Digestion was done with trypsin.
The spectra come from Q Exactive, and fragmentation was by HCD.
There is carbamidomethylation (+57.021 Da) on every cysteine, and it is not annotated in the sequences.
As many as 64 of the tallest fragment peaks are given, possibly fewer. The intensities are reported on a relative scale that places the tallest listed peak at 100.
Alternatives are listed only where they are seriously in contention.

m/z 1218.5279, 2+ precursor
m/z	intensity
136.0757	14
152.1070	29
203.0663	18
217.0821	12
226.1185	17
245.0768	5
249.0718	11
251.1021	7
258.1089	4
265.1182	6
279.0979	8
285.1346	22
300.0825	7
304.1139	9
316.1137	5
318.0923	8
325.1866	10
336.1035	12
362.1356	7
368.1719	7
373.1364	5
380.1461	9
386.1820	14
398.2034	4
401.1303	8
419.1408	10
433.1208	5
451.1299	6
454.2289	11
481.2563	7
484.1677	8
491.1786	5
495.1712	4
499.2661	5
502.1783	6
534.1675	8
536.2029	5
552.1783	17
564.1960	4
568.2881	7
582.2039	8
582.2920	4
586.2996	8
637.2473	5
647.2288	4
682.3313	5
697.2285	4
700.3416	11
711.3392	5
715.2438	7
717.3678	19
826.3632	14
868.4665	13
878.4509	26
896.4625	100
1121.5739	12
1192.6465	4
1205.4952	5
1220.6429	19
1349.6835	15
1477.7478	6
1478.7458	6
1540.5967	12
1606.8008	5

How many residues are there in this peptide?
Peptide length = 22 residues.

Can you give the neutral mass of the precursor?
2435.041 Da, where the mass equals 2 times (m/z − 1.00728).

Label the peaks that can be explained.
immonium Y at 136.08 | int(DS) at 203.07 | int(TD) at 217.08 | int(PQ) at 226.12 | int(ED) at 245.08 | y2 at 249.07 | int(DY-CO) at 251.10 | int(EGA) at 258.11 | int(YT) at 265.12 | int(DY) at 279.10 | b2 at 285.13 | int(TDS) at 304.11 | int(AED) at 316.11 | y3-H2O at 318.09 | int(PQV) at 325.19 | y3 at 336.10 | int(DYT-H2O) at 362.14 | b3-H2O at 368.17 | int(GAED) at 373.14 | int(DYT) at 380.15 | b3 at 386.18 | int(SGGK[Crotonyl]) at 398.20 | int(TDSD) at 419.14 | y4-H2O at 433.12 | y4 at 451.13 | int(PQVE) at 454.23 | b4-H2O at 481.26 | int(DYTD) at 495.17 | b4 at 499.27 | y5-H2O at 534.17 | y5 at 552.18 | b5-H2O at 568.29 | int(PQVEGA) at 582.29 | b5 at 586.30 | b7-H2O at 682.33 | y6-H2O at 697.23 | b7 at 700.34 | y6 at 715.24 | a8 at 868.47 | b8-H2O at 878.45 | b8 at 896.46 | b10 at 1121.57 | a11 at 1192.65 | b11 at 1220.64 | b12 at 1349.68 | b14 at 1477.75 | b14 isotope at 1478.75 | y14 at 1540.60

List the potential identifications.
FHTLSGGK[Crotonyl]PQVEGAEDYTDSDD
Probability: 99%

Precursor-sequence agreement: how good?
The computed m/z is 1218.5273; the error is therefore +0.5 ppm.